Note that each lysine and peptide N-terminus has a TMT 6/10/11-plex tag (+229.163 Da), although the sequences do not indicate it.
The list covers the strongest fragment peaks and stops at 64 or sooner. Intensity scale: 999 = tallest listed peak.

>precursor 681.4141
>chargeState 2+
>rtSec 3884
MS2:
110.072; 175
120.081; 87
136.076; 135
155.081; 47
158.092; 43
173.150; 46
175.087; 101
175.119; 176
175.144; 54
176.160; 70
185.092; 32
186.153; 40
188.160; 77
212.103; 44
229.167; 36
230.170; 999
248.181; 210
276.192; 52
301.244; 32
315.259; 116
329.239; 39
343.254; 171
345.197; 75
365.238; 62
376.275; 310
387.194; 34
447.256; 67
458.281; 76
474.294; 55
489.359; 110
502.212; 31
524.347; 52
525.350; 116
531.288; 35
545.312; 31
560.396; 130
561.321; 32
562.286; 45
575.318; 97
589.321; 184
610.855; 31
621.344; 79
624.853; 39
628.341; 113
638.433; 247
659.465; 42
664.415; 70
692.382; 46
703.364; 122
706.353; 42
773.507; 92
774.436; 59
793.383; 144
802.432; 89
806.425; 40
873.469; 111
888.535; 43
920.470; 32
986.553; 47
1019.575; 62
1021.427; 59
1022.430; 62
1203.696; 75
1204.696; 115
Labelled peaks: 376.275 -> y1 +K, 489.359 -> y2 +L, 560.396 -> y3 +A, 659.465 -> y4 +V, 773.507 -> y5 +N, 888.535 -> y6 +D, 1019.575 -> y7 +M, 343.254 -> b1 +L, 474.294 -> b2 +M, 589.321 -> b3 +D, 703.364 -> b4 +N, 802.432 -> b5 +V, 873.469 -> b6 +A, 986.553 -> b7 +L, 315.259 -> a1, 561.321 -> a3, 774.436 -> a5, 230.170 -> cleaved tag
Possible peptides:
  LMDNVALK - very strong
Modified residues: only the fixed ones; Calculated mass: 1360.8154 Da; Explained intensity: 45%; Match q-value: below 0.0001; Protein: CXXC motif containing zinc binding protein (CZIB, F6RG17); Protein positions: 48-55; Species: Equus caballus; Precursor neutral mass: 1360.814 Da; Stretches of unproven order: none

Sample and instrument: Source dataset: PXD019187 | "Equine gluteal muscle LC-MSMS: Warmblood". The sample originates from Equus caballus. The study asks which molecular changes drive myofibrillar myopathy (MFM) in Warmblood horses. Gluteus medius biopsies from 5 MFM and 4 control Warmblood horses were profiled by TMT10 quantitative proteomics alongside a separate mRNA-seq dataset. Snap-frozen gluteal muscle in RIPA buffer; FASP trypsin digest; C18 desalting; TMT10 labelling, pooled; OFFGEL fractionation into 12 fractions; EASY-nLC 1200 C18 nano-LC; Q Exactive HF-X, top 20 HCD. Experimental condition: strain: Warmblood; material: gluteus medius muscle; mixed groups: myofibrillar myopathy and control horses in one TMT10 set; extract: RIPA buffer protein extract, tryptic peptides. Protease: trypsin.